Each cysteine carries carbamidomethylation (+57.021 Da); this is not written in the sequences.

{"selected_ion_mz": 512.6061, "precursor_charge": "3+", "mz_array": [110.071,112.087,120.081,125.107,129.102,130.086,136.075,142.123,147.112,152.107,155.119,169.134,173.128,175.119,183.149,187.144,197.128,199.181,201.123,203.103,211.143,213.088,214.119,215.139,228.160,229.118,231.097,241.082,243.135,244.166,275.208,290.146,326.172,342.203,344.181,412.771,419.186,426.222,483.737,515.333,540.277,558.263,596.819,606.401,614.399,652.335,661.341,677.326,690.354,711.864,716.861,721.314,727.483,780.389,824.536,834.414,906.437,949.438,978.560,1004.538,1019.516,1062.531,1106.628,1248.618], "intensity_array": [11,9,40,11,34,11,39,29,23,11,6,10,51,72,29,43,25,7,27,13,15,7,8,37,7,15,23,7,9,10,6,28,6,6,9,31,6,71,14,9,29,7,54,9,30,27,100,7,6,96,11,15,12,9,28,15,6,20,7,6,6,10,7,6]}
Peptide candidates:
#1 LTELLDLYREDR 0.99
Theoretical neutral mass: 1534.7991 Da; Share of listed intensity explained: 60%; Precursor neutral mass: 1534.796 Da; Stretches of unproven order: L7-R9
Annotation: {"y10++": 661.34, "y11++": 711.86, "y1": 175.12, "y6++": 426.22, "y9++": 596.82, "a2": 187.14, "immonium Y": 136.08, "b2": 215.14, "y8++": 540.28, "y2": 290.15, "internal-LD-CO": 201.12, "y10-H2O++": 652.34, "b2-H2O": 197.13, "internal-TE": 231.10, "y7-NH3": 949.44, "y6-NH3": 834.41, "internal-LD": 229.12, "y7++": 483.74, "internal-TE-CO": 203.10, "internal-EL": 243.14, "b3": 344.18, "immonium R-NH3": 112.09, "internal-TE-H2O": 213.09, "y4-NH3": 558.26, "internal-LLD": 342.20, "y3": 419.19, "b3-H2O": 326.17}

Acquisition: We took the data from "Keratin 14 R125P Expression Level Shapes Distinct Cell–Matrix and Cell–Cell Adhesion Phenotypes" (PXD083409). The sample was sourced from Homo sapiens. Conditions of this sample: material: integrin adhesion complexes from keratinocytes; time: 72 h culture; extract: DTBP-crosslinked integrin adhesion complex isolation, in-gel trypsin digestion. The digestion used trypsin. The measurements were made on Q Exactive HF.